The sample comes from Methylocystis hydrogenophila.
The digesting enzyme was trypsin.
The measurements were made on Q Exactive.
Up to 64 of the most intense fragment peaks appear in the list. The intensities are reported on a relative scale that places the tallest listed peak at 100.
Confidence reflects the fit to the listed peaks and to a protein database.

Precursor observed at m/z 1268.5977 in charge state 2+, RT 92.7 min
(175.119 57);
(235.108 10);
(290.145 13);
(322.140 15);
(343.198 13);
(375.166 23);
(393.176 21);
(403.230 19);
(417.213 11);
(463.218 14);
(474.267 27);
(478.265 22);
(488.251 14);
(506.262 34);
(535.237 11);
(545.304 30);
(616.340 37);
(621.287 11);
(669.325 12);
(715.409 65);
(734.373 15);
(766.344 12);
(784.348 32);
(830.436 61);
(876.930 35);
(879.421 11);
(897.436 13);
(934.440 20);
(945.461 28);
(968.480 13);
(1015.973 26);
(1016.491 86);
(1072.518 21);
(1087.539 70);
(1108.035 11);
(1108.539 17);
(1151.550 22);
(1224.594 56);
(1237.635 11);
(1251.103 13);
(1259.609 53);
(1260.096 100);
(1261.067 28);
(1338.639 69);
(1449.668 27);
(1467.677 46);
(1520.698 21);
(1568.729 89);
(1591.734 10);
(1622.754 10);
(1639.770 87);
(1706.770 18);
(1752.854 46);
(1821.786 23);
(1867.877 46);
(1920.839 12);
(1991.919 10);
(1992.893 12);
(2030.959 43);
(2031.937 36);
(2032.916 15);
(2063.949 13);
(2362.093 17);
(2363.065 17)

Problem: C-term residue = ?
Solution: Arginine, i.e. R.

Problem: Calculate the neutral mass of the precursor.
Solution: First m/z − 1.00728, then × 2: 2535.181 Da.

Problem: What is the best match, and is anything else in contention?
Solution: YASALYDLATENHAADDVAAALDR
Confidence in the match: 0.99
Alternative assignments: none in contention

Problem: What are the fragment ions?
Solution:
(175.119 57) [y1];
(235.108 10) [b2];
(290.145 13) [y2];
(322.140 15) [b3];
(343.198 13) [int ASAL];
(375.166 23) [b4-H2O];
(393.176 21) [b4];
(403.230 19) [y3];
(417.213 11) [?];
(463.218 14) [int ALYD];
(474.267 27) [y4];
(478.265 22) [a5];
(488.251 14) [b5-H2O];
(506.262 34) [b5];
(535.237 11) [?];
(545.304 30) [y5];
(616.340 37) [y6];
(621.287 11) [?];
(669.325 12) [b6];
(715.409 65) [y7];
(734.373 15) [?];
(766.344 12) [b7-H2O];
(784.348 32) [b7];
(830.436 61) [y8];
(876.930 35) [y17 2+];
(879.421 11) [b8-H2O];
(897.436 13) [b8];
(934.440 20) [y18 2+];
(945.461 28) [y9];
(968.480 13) [b9];
(1015.973 26) [y19 2+];
(1016.491 86) [y10];
(1072.518 21) [y20 2+];
(1087.539 70) [y11];
(1108.035 11) [y21 2+];
(1108.539 17) [y21 2+ iso1];
(1151.550 22) [y22 2+];
(1224.594 56) [y12];
(1237.635 11) [?];
(1251.103 13) [?];
(1259.609 53) [prec-H2O 2+];
(1260.096 100) [prec-NH3 2+];
(1261.067 28) [?];
(1338.639 69) [y13];
(1449.668 27) [b13];
(1467.677 46) [y14];
(1520.698 21) [b14];
(1568.729 89) [y15];
(1591.734 10) [b15];
(1622.754 10) [y16-NH3];
(1639.770 87) [y16];
(1706.770 18) [b16];
(1752.854 46) [y17];
(1821.786 23) [b17];
(1867.877 46) [y18];
(1920.839 12) [b18];
(1991.919 10) [b19];
(1992.893 12) [?];
(2030.959 43) [y19];
(2031.937 36) [?];
(2032.916 15) [?];
(2063.949 13) [?];
(2362.093 17) [b23];
(2363.065 17) [?]